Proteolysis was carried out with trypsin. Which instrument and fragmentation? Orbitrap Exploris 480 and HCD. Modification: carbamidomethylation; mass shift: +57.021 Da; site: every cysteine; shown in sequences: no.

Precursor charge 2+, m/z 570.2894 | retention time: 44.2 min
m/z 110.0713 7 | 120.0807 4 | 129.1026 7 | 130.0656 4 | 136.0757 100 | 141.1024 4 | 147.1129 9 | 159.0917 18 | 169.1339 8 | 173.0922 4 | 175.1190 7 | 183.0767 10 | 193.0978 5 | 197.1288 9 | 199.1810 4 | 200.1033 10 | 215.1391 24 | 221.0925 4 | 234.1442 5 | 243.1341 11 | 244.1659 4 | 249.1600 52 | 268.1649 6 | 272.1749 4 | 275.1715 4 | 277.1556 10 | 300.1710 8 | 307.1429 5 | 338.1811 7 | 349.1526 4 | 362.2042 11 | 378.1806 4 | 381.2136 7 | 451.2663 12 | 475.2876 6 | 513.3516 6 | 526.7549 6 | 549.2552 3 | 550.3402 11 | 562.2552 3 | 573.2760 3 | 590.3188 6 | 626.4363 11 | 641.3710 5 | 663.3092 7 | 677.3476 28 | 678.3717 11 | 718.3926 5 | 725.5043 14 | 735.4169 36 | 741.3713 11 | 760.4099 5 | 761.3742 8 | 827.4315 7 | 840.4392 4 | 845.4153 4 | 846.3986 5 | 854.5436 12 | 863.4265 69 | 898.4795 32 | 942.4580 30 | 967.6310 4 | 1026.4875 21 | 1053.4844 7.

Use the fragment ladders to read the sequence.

With a charge of 2+, the precursor at m/z 570.2894 amounts to 1138.564 Da as a neutral molecule.

y series read C-terminus first; origin at water plus a proton (19.018):
y1 147.1129: +128.0951 = K
y2 275.1715: +128.0586 = Q
y3 362.2042: +87.0327 = S
y4 475.2876: +113.0834 = L/I
y5 590.3188: +115.0312 = D
y6 677.3476: +87.0288 = S
y7 863.4265: +186.0789 = W
y8 1026.4875: +163.0610 = Y
Taking the last y ion from MH+ leaves 113.08 = L/I

The assignment is IYWSDLSQK, and calculation gives its mass as 1138.566 Da. Caveat: nothing in these steps tells L from I.

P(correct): 0.99
Identified fragments: y1 at 147.1129 | y2 at 275.1715 | y3 at 362.2042 | y4 at 475.2876 | y5 at 590.3188 | y6 at 677.3476 | y7 at 863.4265 | y8 at 1026.4875 | b2 at 277.1556 | y1-H2O at 129.1026 | y7-H2O at 845.4153 | y7-NH3 at 846.3986 | a2 at 249.1600 | imm. Y at 136.0757 | imm. W at 159.0917
Likely interfering peptide: AQDGEFIFSK [z=2] - b2 at 200.1033 | y2 at 234.1442 | y3 at 381.2136 | y5 at 641.3710 | y7 at 827.4315 | y8 at 942.4580